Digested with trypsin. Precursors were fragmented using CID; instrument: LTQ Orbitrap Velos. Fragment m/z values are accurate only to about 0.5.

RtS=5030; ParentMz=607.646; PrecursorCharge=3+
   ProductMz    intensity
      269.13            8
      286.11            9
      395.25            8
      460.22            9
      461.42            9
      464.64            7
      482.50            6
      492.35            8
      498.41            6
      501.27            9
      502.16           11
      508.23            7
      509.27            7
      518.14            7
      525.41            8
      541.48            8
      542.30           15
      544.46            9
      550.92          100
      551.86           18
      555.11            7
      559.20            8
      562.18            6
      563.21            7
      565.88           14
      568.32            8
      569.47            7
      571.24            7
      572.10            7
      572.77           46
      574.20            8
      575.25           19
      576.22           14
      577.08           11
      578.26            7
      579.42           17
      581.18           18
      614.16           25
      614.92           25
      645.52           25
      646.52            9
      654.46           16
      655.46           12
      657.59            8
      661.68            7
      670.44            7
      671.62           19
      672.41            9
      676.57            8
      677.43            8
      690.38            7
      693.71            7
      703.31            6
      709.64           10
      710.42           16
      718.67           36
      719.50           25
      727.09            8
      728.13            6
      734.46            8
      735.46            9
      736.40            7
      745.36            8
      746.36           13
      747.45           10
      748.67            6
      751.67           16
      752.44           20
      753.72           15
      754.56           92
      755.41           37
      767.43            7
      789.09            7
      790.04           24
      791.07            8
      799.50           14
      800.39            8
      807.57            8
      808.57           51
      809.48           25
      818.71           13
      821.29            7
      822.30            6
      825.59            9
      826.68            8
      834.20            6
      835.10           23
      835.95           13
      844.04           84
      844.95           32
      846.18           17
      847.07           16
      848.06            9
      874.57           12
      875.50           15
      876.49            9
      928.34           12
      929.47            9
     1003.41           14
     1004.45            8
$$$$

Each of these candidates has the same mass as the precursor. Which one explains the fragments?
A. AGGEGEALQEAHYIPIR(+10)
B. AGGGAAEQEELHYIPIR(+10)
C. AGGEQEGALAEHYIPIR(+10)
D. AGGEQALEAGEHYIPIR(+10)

B: AGGGAAEQEELHYIPIR(+10). The b and y ions that match come to 13 for A, 15 for B, 11 for C and 11 for D.

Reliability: almost certain, 99%
Identified fragments: 754.56 is y12++, 808.57 is y6, 718.67 is y11++, 809.48 is y6 isotope, 790.04 is y13++, 654.46 is y10++ or y5-NH3, 875.50 is y16++, 818.71 is y14++ or b16++, 395.25 is y3, 508.23 is y4